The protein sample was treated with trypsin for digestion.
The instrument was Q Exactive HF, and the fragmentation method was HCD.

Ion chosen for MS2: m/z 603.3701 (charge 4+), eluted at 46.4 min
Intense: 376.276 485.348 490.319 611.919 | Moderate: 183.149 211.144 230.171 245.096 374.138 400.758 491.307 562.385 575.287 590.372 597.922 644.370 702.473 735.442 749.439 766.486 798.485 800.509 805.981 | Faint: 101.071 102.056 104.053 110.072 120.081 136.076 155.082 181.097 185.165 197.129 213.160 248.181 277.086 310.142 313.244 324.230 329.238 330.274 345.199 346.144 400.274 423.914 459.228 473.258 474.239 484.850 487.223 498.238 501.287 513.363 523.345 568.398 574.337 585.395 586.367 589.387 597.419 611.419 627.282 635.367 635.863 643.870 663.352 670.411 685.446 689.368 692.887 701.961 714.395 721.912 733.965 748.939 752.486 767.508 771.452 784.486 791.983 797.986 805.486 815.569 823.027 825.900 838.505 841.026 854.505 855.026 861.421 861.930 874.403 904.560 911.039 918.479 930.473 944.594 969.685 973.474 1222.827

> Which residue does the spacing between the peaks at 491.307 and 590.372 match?
Spacing 99.065 -> valine (V), residue mass 99.068.

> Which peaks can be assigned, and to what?
y1 +K[TMT6plex] 376.276
y2 +D 491.307
y3 +V 590.372
y5 +PL 800.509
y5++ 400.758
b2 +[TMT6plex]-NE 473.258
b4 +LQ 714.395
b6 +TD 930.473
b7++ +K[TMT6plex] 644.370
b9++ +PI 749.439
b10++ +I 805.981
b11++ +P 854.505
y4-H2O 685.446
b7-H2O++ 635.367
internal PII 324.230
internal K[TMT6plex]PI 568.398
internal TDK[TMT6plex] 574.337
imm. Q 101.071
imm. E 102.056
cleaved tag 230.171
b7-H2O++ isotope 635.863

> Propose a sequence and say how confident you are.
[TMT6plex]-NELQTDK[TMT6plex]PIIPLVDK[TMT6plex]
Conf.: very strong, 99%
Further peaks fit a co-eluting peptide: [TMT6plex]-VAIVK[TMT6plex]PGVPM[Oxidation]EIVLNK[TMT6plex]/4 at m/z 603.38, with b2 400.274, y2 490.319, b3 513.363, y4 702.473, y6 944.594, b5 969.685, b8 1222.827